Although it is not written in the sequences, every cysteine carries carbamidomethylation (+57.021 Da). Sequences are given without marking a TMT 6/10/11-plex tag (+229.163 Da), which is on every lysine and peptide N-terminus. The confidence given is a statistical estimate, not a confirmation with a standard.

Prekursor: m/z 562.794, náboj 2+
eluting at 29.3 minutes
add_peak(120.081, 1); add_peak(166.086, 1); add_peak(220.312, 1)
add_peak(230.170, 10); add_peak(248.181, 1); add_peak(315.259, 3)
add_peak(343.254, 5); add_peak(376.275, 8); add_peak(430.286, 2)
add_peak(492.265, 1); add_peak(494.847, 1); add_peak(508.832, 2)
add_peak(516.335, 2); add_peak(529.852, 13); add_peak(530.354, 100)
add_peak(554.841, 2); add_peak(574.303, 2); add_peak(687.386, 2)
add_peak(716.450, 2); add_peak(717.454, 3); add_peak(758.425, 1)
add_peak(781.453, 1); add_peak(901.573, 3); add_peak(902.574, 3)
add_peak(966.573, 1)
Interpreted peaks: 120.081 -> imm(F), 166.086 -> y1, 230.170 -> whole tag, 574.303 -> b3, 687.386 -> b4, 758.425 -> b5
Best hit: SEQIANSF
P(correct): 80%
Lower-ranked matches: none found
Neutral mass: 1123.573 Da

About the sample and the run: The sample originates from Oceanidesulfovibrio marinus. The digesting enzyme was trypsin. For these measurements the instrument was Q Exactive Plus and fragmentation was done by HCD.